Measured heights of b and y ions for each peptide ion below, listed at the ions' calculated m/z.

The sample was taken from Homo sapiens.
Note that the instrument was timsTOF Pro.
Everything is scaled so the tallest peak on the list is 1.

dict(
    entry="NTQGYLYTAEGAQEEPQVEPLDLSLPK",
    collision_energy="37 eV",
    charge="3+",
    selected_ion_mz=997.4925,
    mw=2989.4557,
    ions={244.166: (0.400, "y2"), 357.250: (0.391, "y3"), 401.178: (0.563, "b4"), 441.768: (0.381, "y8^2"), 444.282: (0.307, "y4"), 506.290: (0.372, "y9^2"), 557.366: (0.395, "y5"), 564.241: (0.312, "b5"), 668.380: (1.000, "y12^2"), 672.393: (0.251, "y6"), 677.325: (0.126, "b6"), 732.901: (0.525, "y13^2"), 785.477: (0.242, "y7"), 840.389: (0.260, "b7"), 882.529: (0.237, "y8"), 925.481: (0.363, "y17^2"), 941.436: (0.237, "b8"), 990.002: (0.251, "y18^2"), 1011.572: (0.805, "y9"), 1012.473: (0.167, "b9"), 1076.044: (0.414, "y20^2"), 1110.641: (0.191, "y10"), 1141.516: (0.270, "b10"), 1157.576: (0.274, "y21^2"), 1238.699: (0.107, "y11"), 1269.575: (0.200, "b12"), 1335.752: (0.344, "y12"), 1464.794: (0.121, "y13"), 1526.676: (0.135, "b14"), 1593.837: (0.163, "y14"), 1655.718: (0.163, "b15")}
)

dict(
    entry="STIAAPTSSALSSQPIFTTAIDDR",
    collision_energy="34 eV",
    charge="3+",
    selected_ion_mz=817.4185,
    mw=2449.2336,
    ions={290.146: (0.570, "y2"), 302.171: (0.475, "b3"), 373.208: (0.485, "b4"), 405.173: (0.490, "y3"), 444.245: (0.775, "b5"), 518.257: (0.165, "y4"), 526.275: (0.530, "y9^2"), 541.298: (0.280, "b6"), 574.801: (1.000, "y10^2"), 589.294: (0.455, "y5"), 638.830: (0.640, "y11^2"), 682.346: (0.315, "y12^2"), 690.342: (0.360, "y6"), 729.378: (0.200, "b8"), 791.389: (0.490, "y7"), 816.410: (0.210, "b9"), 817.923: (0.425, "y15^2"), 861.439: (0.200, "y16^2"), 887.447: (0.275, "b10"), 938.458: (0.400, "y8"), 1000.531: (0.245, "b11"), 1004.005: (0.355, "y19^2"), 1039.524: (0.045, "y20^2"), 1051.542: (0.110, "y9"), 1075.042: (0.225, "y21^2"), 1087.563: (0.150, "b12"), 1131.584: (0.330, "y22^2"), 1148.595: (0.400, "y10"), 1450.717: (0.275, "y13")}
)

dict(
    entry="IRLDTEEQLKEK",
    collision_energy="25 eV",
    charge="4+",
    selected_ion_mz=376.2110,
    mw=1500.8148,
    ions={270.192: (0.622, "b2"), 276.155: (0.443, "y2"), 404.250: (0.650, "y3"), 498.303: (0.757, "b4"), 517.334: (1.000, "y4"), 645.393: (0.450, "y5"), 728.394: (0.136, "b6"), 774.436: (0.314, "y6")}
)

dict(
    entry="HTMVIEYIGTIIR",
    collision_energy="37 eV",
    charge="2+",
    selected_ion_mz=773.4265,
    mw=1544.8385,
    ions={239.114: (0.794, "b2"), 288.203: (0.569, "y2"), 370.154: (0.381, "b3"), 401.287: (0.450, "y3"), 469.223: (0.962, "b4"), 502.335: (0.363, "y4"), 559.356: (0.556, "y5"), 582.307: (1.000, "b5"), 672.440: (0.931, "y6"), 711.349: (0.475, "b6"), 835.504: (0.550, "y7"), 874.413: (0.419, "b7"), 964.546: (0.462, "y8"), 987.497: (0.363, "b8"), 1044.518: (0.406, "b9"), 1077.630: (0.681, "y9"), 1176.699: (0.175, "y10"), 1307.739: (0.156, "y11"), 1408.787: (0.238, "y12")}
)

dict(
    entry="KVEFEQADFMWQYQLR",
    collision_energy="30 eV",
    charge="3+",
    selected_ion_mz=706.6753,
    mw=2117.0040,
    ions={416.262: (0.520, "y3"), 447.235: (0.584, "y6^2"), 512.755: (0.968, "y7^2"), 579.325: (0.672, "y4"), 586.289: (0.656, "y8^2"), 633.324: (0.448, "b5"), 707.383: (0.184, "y5"), 761.383: (0.584, "b6"), 832.420: (0.768, "b7"), 893.463: (0.424, "y6"), 947.447: (1.000, "b8"), 1094.515: (0.328, "b9"), 1171.572: (0.600, "y8"), 1225.556: (0.088, "b10")}
)

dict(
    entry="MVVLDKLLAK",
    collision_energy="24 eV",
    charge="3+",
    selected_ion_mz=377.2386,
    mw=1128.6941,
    ions={444.318: (0.475, "y4"), 572.413: (0.500, "y5"), 687.440: (0.627, "y6"), 800.524: (0.534, "y7"), 899.592: (1.000, "y8")}
)

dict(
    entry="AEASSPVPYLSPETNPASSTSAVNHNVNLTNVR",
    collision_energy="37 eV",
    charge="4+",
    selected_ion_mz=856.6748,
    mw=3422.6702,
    ions={543.241: (0.510, "b6"), 642.309: (0.604, "b7"), 716.405: (0.198, "y6"), 929.516: (0.229, "y8"), 940.982: (1.000, "y18^2"), 1066.575: (0.625, "y9"), 1180.618: (0.906, "y10"), 1328.637: (0.438, "b13")}
)

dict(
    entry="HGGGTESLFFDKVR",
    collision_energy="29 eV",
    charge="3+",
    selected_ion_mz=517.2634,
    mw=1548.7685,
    ions={252.109: (0.145, "b3"), 259.158: (0.246, "y4^2"), 309.131: (0.298, "b4"), 332.692: (0.206, "y5^2"), 402.282: (0.238, "y3"), 406.227: (0.256, "y6^2"), 410.178: (0.206, "b5"), 443.706: (0.266, "b9^2"), 462.769: (0.216, "y7^2"), 517.241: (0.133, "b10^2"), 517.309: (0.353, "y4"), 539.221: (0.208, "b6"), 626.253: (0.251, "b7"), 664.378: (1.000, "y5"), 678.351: (0.125, "y12^2"), 706.862: (0.120, "y13^2"), 739.337: (0.078, "b8"), 811.446: (0.243, "y6"), 886.405: (0.123, "b9"), 1011.562: (0.148, "y8")}
)

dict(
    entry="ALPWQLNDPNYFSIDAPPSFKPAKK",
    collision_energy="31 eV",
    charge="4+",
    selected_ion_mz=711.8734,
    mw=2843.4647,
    ions={346.245: (0.478, "y3"), 443.298: (0.303, "y4"), 451.777: (0.421, "y8^2"), 468.261: (0.466, "b4"), 500.303: (0.629, "y9^2"), 535.821: (0.584, "y10^2"), 571.393: (0.624, "y5"), 593.335: (0.332, "y11^2"), 596.319: (0.399, "b5"), 649.877: (1.000, "y12^2"), 693.393: (0.635, "y13^2"), 709.403: (0.124, "b6"), 718.461: (0.275, "y6"), 766.927: (0.680, "y14^2"), 805.493: (0.354, "y7"), 823.446: (0.360, "b7"), 848.459: (0.534, "y15^2"), 902.546: (0.427, "y8"), 905.480: (0.494, "y16^2"), 938.473: (0.455, "b8"), 999.599: (0.348, "y9"), 1035.526: (0.264, "b9"), 1070.636: (0.208, "y10"), 1149.569: (0.287, "b10"), 1185.663: (0.163, "y11"), 1189.113: (0.051, "y21^2"), 1298.747: (0.107, "y12"), 1312.632: (0.354, "b11")}
)

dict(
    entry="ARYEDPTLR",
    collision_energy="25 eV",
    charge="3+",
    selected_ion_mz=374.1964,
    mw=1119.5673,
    ions={288.203: (0.490, "y2"), 389.251: (1.000, "y3"), 391.209: (0.583, "b3"), 486.303: (0.417, "y4"), 520.251: (0.458, "b4"), 635.278: (0.438, "b5")}
)

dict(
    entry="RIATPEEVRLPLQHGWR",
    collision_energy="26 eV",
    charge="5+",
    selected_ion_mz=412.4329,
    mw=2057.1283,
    ions={341.230: (1.000, "b3"), 361.198: (0.802, "y2"), 418.220: (0.719, "y3"), 442.277: (0.667, "b4"), 555.279: (0.833, "y4"), 631.864: (0.521, "b11^2"), 683.337: (0.396, "y5"), 688.406: (0.583, "b12^2"), 796.421: (0.542, "y6")}
)